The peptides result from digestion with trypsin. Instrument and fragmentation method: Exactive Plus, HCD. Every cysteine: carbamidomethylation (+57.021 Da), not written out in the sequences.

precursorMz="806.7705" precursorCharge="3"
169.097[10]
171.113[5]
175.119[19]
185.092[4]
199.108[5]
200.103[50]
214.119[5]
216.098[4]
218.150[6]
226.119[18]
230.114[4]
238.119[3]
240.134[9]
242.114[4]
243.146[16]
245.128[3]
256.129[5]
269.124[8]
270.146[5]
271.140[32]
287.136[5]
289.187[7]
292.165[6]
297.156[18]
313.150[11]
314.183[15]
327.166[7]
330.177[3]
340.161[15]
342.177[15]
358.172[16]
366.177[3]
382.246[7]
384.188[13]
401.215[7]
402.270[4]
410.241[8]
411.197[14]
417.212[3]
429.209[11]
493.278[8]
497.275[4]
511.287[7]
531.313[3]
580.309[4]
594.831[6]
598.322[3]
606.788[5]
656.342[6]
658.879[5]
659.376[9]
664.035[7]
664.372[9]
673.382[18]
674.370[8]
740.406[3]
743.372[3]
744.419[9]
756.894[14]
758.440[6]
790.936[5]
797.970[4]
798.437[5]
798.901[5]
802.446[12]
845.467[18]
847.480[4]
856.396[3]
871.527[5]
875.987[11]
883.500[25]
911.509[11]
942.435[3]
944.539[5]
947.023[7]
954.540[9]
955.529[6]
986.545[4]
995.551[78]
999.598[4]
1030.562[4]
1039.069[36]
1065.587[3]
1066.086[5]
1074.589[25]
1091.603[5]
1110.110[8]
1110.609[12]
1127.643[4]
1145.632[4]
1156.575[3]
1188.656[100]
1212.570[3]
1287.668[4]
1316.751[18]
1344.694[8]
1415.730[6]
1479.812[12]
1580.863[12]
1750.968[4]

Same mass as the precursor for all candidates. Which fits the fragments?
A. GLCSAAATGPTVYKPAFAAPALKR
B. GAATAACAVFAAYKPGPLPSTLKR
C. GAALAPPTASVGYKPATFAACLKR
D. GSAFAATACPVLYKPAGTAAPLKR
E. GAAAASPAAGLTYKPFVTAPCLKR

The answer is E. Matches among the b and y ions: 2 for A, 4 for B, 4 for C, 2 for D and 28 for E.

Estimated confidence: 99%
Explained peaks: int. PA at 169.10, int. GL at 171.11, y1 at 175.12, int. SP at 185.09, b3 at 200.10, int. AAA at 214.12, int. AAS at 230.11, int. ASP-H2O at 238.12, int. PAA at 240.13, a4 at 243.15, int. PF at 245.13, int. ASP at 256.13, int. TAP at 270.15, b4 at 271.14, int. YK at 292.17, int. PAAG at 297.16, a5 at 314.18, int. AASP at 327.17, b5 at 342.18, a6 at 401.22, int. PAAGL at 410.24, b6-H2O at 411.20, b6 at 429.21, int. PAAGLT at 511.29, y10++ at 594.83, y11++ at 658.88, y5 at 673.38, y12++ at 740.41, y6 at 744.42, y13++ at 790.94, y7 at 845.47, y14++ at 847.48, y15++ at 875.99, y16++ at 911.51, y8 at 944.54, y17++ at 947.02, y18-H2O++ at 986.55, y18++ at 995.55, y19-NH3++ at 1030.56, y19++ at 1039.07, y20-H2O++ at 1065.59, y20-H2O++ 13C at 1066.09, y20++ at 1074.59, y9 at 1091.60, y21++ at 1110.11, y21++ 13C at 1110.61, y22++ at 1145.63, y10 at 1188.66, y11 at 1316.75, y12 at 1479.81, y13 at 1580.86, y15 at 1750.97